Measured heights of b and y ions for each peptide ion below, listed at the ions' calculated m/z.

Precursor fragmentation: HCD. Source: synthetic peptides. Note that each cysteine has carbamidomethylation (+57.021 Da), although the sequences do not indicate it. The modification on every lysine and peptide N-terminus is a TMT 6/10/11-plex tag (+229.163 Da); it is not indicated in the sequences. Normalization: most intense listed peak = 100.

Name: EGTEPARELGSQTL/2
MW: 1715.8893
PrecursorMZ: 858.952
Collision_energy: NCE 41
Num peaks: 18
132.10 6 y1
233.15 13 y2
359.21 43 b1
416.23 15 b2
485.76 15 b7²⁺
517.28 28 b3
536.29 16 y10²⁺
550.28 14 b8²⁺
635.34 5 b10²⁺
646.32 100 b4
678.85 8 b11²⁺
742.88 14 b12²⁺
743.38 15 b5
793.40 8 b13²⁺
814.41 21 b6
903.49 6 y8
1071.58 50 y10
1358.69 17 y13

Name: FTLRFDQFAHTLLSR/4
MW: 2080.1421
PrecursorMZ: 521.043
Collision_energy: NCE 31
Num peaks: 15
175.12 13 y1
262.15 13 y2
363.72 27 y6²⁺
375.24 47 y3
488.32 60 y4
498.27 20 b10³⁺
505.29 40 b6²⁺
531.95 13 b11³⁺
569.32 40 b7²⁺
589.37 100 y5
591.37 7 b3
642.85 40 b8²⁺
678.37 93 b9²⁺
726.43 27 y6
746.90 7 b10²⁺

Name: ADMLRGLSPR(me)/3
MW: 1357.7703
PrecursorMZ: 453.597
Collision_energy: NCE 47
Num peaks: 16
189.13 28 y1
286.19 10 y2
301.21 10 b1
373.22 7 y3
406.76 2 y7²⁺
408.73 4 b5²⁺
416.23 100 b2
437.24 4 b6²⁺
472.28 6 y8²⁺
486.30 4 y4
493.79 2 b7²⁺
537.30 1 b8²⁺
543.32 22 y5
547.27 20 b3
660.36 5 b4
873.48 1 b6

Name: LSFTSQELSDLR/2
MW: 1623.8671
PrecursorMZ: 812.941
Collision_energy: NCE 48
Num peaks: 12
175.12 60 y1
288.20 100 y2
343.25 24 b1
403.23 2 y3
430.29 25 b2
490.26 2 y4
577.35 14 b3
603.35 2 y5
678.40 10 b4
765.43 5 b5
893.49 4 b6
1022.54 2 b7

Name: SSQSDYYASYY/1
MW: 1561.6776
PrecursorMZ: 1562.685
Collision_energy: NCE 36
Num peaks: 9
317.20 11 b1
404.23 9 b2
532.29 12 b3
619.32 8 b4
734.35 100 b5
897.42 31 b6
1060.48 19 b7
1131.52 7 b8
1218.55 3 b9

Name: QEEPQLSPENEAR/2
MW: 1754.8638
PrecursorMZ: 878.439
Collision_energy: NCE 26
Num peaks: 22
175.12 16 y1
246.16 35 y2
358.23 28 b1
375.20 3 y3
487.27 40 b2
489.24 24 y4
570.79 2 y10²⁺
616.31 100 b3
713.37 3 b4
715.34 21 y6
802.37 22 y7
841.43 12 b5
915.45 7 y8
954.51 27 b6
1041.54 35 b7
1140.56 89 y10
1267.64 18 b9
1269.61 24 y11
1381.68 3 b10
1398.65 22 y12
1510.72 20 b11
1581.76 9 b12

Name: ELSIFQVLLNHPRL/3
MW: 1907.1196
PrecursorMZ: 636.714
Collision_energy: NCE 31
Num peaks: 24
261.66 4 y4²⁺
318.68 5 y5²⁺
359.21 3 b1
375.22 11 y6²⁺
385.26 38 y3
431.77 17 y7²⁺
472.30 2 b2
481.30 6 y8²⁺
522.31 19 y4
545.33 3 y9²⁺
559.33 25 b3
618.86 4 y10²⁺
636.36 61 y5
672.41 100 b4
749.44 66 y6
762.44 8 b11²⁺
819.48 41 b5
862.53 61 y7
947.54 46 b6
961.59 31 y8
1046.61 19 b7
1089.65 9 y9
1159.69 8 b8
1236.72 3 y10

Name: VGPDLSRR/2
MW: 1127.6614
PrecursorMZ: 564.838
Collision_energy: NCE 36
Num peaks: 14
175.12 100 y1
329.24 20 b1
331.22 2 y2
386.26 9 b2
400.72 2 y7²⁺
418.25 1 y3
477.78 17 b7²⁺
531.34 21 y4
598.34 56 b4
711.42 8 b5
743.42 4 y6
798.46 8 b6
800.44 11 y7
954.56 40 b7